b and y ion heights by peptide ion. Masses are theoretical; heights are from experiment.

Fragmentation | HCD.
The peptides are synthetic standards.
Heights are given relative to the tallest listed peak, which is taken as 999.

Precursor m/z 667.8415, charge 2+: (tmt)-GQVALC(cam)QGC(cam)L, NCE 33
132.1019	10	y1
287.1917	20	b1
292.1326	320	y2
349.1540	70	y3
415.2502	160	b2
477.2126	60	y4
514.3187	340	b3
585.3558	909	b4
637.2432	60	y5
698.4398	999	b5
750.3273	10	y6
858.4705	450	b6
986.5291	220	b7
1043.5505	240	b8

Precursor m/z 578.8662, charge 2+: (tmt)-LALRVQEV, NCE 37
118.0863	355	y1
247.1288	44	y2
342.2419	932	b4^2+
343.2543	999	b1
375.1874	133	y3
391.7761	155	b5^2+
414.2914	843	b2
455.8054	511	b6^2+
520.3267	955	b7^2+
527.3754	688	b3
630.3569	89	y5
743.4410	200	y6
782.5450	67	b5
814.4781	977	y7

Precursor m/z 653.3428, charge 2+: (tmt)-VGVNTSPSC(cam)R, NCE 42
175.1190	999	y1
329.2386	859	b1
335.1496	193	y2
386.2601	859	b2
422.1816	54	y3
485.3285	677	b3
519.2344	623	y4
599.3714	774	b4
606.2664	344	y5
700.4191	516	b5
707.3141	236	y6
787.4511	612	b6
821.3571	301	y7
920.4254	75	y8
971.5359	64	b8
977.4469	892	y9

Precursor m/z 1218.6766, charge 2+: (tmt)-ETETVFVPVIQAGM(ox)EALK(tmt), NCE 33
359.2128	97	b1
376.2757	231	y1
460.2605	61	b2
489.3598	85	y2
560.3969	110	y3
589.3031	134	b3
689.4395	37	y4
690.3508	219	b4
701.4023	24	y11^2+
789.4192	439	b5
836.4749	12	y5
893.4964	61	y6
936.4876	670	b6
964.5335	61	y7
1035.5560	999	b7
1092.5920	85	y8
1205.6761	37	y9
1231.6771	61	b9
1344.7612	49	b10
1401.7974	341	y11
1500.8657	37	y12
1647.9341	24	y13

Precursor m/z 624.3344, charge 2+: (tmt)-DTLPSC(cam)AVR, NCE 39
175.1190	799	y1
274.1874	60	y2
345.1971	440	b1
446.2448	450	b2
505.2551	50	y4
559.3289	999	b3
592.2872	40	y5
656.3817	30	b4
689.3399	579	y6
743.4137	150	b5
802.4240	190	y7
903.4717	799	y8
974.4814	250	b7
1073.5498	130	b8

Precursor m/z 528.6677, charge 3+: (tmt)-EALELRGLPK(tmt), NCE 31
237.1679	60	y2^2+
359.2128	30	b1
376.2757	20	y1
430.2499	30	b2
456.8132	999	y6^2+
471.2845	120	b6^2+
473.3285	240	y2
499.7953	10	b7^2+
543.3340	60	b3
556.3373	30	b8^2+
577.8766	20	y8^2+
586.4125	20	y3
613.3951	70	y9^2+
643.4340	100	y4
672.3766	480	b4
785.4606	20	b5

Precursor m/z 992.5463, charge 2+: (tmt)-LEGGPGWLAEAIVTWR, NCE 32
175.1190	500	y1
343.2543	959	b1
462.2459	210	y3
472.2969	999	b2
529.3184	320	b3
561.3143	170	y4
586.3398	579	b4
740.4140	250	b6
745.4355	579	y6
874.4781	130	y7
926.4933	519	b7
945.5153	340	y8
1039.5774	360	b8
1058.5994	330	y9
1110.6145	230	b9
1239.6571	400	b10
1244.6786	150	y10
1310.6942	320	b11
1398.7528	509	y12
1423.7783	310	b12
1455.7743	320	y13
1512.7958	839	y14
1522.8467	220	b13
1641.8384	709	y15

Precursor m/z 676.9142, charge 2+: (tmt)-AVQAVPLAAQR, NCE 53
175.1190	629	y1
301.2073	999	b1
303.1775	70	y2
374.2146	50	y3
400.2757	490	b2
445.2518	40	y4
528.3343	689	b3
558.3358	10	y5
599.3714	450	b4
655.3886	70	y6
698.4398	100	b5
754.4570	10	y7
825.4941	10	y8